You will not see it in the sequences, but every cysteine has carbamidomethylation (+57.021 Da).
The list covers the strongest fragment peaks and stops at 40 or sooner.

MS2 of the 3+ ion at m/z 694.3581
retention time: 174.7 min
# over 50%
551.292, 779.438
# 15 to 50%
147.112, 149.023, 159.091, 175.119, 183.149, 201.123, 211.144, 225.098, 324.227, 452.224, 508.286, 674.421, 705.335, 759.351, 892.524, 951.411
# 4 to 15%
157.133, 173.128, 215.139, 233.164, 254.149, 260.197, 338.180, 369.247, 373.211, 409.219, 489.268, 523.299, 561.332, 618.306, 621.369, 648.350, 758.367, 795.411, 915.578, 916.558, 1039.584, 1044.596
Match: SHINVPFSCFIGTLVYAR - 0.99
Modified residues: only the fixed ones; Chemical formula: C96H145N25O25S; Monoisotopic mass: 2080.0564 Da; Mass error: -1.9 ppm; Share of listed intensity explained: 50%; Bond coverage: 13 of 17; Protein's organism: Schistosoma mansoni; Residues the ladder does not order: S1-H2, S8-C9, G12-T13, Y16-A17
Identified fragments:
m/z 175.119: y1
m/z 215.139: internal-TL
m/z 225.098: b2
m/z 338.180: b3
m/z 409.219: y3
m/z 452.224: b4
m/z 508.286: y4
m/z 523.299: a5
m/z 551.292: b5
m/z 621.369: y5
m/z 648.350: b6
m/z 779.438: y7
m/z 795.411: b7
m/z 892.524: y8
m/z 1039.584: y9

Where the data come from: Material from Schistosoma mansoni was analysed. Conditions of this sample: material: male posterior third (back end); time: adult, 45 days after mouse infection; sex: male. The protease used was trypsin.